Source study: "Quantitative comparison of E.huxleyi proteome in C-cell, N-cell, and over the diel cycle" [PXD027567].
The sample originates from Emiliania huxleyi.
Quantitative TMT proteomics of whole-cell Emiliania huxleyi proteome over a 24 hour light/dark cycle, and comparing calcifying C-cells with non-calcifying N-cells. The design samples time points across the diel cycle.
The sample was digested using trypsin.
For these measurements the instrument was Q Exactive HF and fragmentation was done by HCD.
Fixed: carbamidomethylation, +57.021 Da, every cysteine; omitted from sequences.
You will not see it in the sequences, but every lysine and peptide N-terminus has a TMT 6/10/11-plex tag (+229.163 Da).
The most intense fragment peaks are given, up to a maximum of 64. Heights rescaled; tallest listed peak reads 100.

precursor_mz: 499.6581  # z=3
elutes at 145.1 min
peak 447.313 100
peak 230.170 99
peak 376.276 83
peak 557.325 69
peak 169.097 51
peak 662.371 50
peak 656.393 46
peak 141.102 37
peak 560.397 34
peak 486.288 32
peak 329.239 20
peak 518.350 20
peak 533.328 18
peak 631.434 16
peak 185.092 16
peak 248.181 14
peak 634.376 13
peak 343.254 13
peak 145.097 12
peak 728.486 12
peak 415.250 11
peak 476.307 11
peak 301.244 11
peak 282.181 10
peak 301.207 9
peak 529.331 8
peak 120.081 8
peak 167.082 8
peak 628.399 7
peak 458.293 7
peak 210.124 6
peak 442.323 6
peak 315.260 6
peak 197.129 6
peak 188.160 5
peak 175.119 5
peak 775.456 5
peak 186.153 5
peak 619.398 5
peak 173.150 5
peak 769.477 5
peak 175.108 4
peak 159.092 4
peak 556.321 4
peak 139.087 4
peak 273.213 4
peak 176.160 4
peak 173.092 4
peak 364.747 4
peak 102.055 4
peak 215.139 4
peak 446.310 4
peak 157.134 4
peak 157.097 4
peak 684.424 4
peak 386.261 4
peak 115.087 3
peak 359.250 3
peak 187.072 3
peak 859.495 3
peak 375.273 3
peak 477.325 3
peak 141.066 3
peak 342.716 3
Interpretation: ANAAVIPALAK [confident]
PTMs: only the fixed ones; Formula: C63[13C]8H123N15[15N]2O17; Intensity explained: 65%; Bond coverage: 10 of 10; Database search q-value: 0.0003; Neutral mass: 1495.952 Da
Fragment matches: internal PA-CO = 141.102; internal PA = 169.097; cleaved tag = 230.170; a1 = 273.213; internal IPA = 282.181; b1 = 301.207; y1-NH3 = 359.250; y5^2+ = 364.747; y1 = 376.276; b2 = 415.250; y2 = 447.313; a3 = 458.293; b3 = 486.288; a4 = 529.331; b4 = 557.325; y3 = 560.397; a5 = 628.399; y4 = 631.434; b5 = 656.393; y5 = 728.486; b6 = 769.477